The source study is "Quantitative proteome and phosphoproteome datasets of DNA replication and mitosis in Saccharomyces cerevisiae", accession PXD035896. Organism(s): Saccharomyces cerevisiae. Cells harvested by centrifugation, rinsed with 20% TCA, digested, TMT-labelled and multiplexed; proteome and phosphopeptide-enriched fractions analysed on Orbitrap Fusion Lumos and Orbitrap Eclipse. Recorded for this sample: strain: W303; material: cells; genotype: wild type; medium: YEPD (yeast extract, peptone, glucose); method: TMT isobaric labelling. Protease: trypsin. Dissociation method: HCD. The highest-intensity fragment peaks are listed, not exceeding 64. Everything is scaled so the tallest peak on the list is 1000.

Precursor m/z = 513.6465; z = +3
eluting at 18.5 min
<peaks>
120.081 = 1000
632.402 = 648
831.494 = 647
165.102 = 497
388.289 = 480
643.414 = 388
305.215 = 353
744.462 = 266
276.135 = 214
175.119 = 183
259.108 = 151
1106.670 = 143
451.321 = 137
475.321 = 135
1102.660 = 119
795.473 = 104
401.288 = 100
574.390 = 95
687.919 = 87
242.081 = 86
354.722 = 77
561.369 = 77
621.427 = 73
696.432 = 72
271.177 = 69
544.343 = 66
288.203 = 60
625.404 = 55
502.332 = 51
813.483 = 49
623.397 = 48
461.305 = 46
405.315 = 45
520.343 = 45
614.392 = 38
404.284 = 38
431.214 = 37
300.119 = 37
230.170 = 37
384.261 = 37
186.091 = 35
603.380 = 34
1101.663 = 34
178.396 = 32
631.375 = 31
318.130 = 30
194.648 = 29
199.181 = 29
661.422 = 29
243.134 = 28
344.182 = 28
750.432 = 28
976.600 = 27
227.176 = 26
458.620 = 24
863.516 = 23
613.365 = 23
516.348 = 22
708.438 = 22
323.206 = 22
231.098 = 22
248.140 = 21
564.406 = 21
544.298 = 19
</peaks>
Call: FQK(tmtpro)STELLIR [99%]
Monoisotopic mass: 1537.9153 Da | Error: +1.6 ppm | Share of listed intensity explained: 68% | Bonds covered: 8 of 9 | Protein match: Histone H3 (HHT1, P61830) | Organism: Saccharomyces cerevisiae | Order not fixed by the main ion series: E6-L7
Marked peaks:
| m/z | ion |
|---|---|
| 120.08 | immonium F |
| 175.12 | y(1)+ |
| 199.18 | int. LL-CO |
| 227.18 | int. LL |
| 231.10 | int. TE |
| 243.13 | int. EL |
| 248.14 | a(2)+ |
| 259.11 | b(2)-NH3+ |
| 271.18 | y(2)-NH3+ |
| 276.14 | b(2)+ |
| 288.20 | y(2)+ |
| 300.12 | int. STE-H2O |
| 305.22 | intact tag |
| 318.13 | int. STE |
| 344.18 | int. TEL |
| 354.72 | b(3)++ |
| 384.26 | y(3)-NH3+ |
| 401.29 | y(3)+ |
| 431.21 | int. STEL |
| 502.33 | int. K(tmtpro)S-H2O |
| 520.34 | int. K(tmtpro)S |
| 561.37 | int. QK(tmtpro) |
| 623.40 | y(8)-H2O++ |
| 625.40 | y(5)-H2O+ |
| 632.40 | y(8)++ |
| 643.41 | y(5)+ |
| 687.92 | y(9)-NH3++ |
| 696.43 | y(9)++ |
| 708.44 | b(3)+ |
| 744.46 | y(6)+ |
| 750.43 | int. K(tmtpro)STE |
| 795.47 | b(4)+ |
| 813.48 | y(7)-H2O+ |
| 831.49 | y(7)+ |